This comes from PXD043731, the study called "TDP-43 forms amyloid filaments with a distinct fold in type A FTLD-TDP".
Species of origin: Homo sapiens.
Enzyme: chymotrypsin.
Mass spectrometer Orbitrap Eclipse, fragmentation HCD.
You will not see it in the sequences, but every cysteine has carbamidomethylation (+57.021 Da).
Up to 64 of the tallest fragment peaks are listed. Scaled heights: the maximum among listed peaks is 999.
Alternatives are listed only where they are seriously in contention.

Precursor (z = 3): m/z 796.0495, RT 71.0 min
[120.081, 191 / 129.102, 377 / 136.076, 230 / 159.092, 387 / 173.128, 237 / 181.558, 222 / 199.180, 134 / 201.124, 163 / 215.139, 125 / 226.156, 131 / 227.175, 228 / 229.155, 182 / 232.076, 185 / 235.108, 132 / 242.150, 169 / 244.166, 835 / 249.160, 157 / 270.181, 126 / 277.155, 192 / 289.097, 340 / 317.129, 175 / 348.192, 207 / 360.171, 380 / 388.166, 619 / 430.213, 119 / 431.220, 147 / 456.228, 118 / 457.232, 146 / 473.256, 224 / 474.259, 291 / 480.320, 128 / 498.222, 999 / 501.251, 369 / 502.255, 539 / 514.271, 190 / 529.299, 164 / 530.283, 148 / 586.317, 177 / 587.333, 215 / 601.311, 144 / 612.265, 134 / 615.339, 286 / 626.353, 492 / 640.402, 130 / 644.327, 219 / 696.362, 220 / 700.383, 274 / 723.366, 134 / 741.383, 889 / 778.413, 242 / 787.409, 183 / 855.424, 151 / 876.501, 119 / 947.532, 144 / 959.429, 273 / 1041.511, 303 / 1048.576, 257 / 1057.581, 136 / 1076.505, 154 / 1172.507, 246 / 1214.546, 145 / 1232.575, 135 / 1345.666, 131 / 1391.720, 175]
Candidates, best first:
* GAKCIAVGESDGSIWNPDGIDPK: strong
PTMs: only the fixed ones; Chemical formula: C102H160N28O36S; Calculated mass: 2385.1271 Da; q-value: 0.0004; Stretches of unproven order: G1-I5, G8-S13, G19-D21, P22-K23
Fragment matches:
b3-18^2: 120.081
y1-18: 129.102
imm. W: 159.092
y2-18: 226.156
y2: 244.166
internal AKC: 360.171
internal AKCI: 473.256
internal PDGID: 498.222
internal SIWN: 501.251
y5: 529.299
b5: 530.283
b6: 601.311
y6: 644.327
b7: 700.383
y7-18: 723.366
y7: 741.383
y8: 855.424
y9: 1041.511
b13-18: 1214.546
b13: 1232.575
b14: 1345.666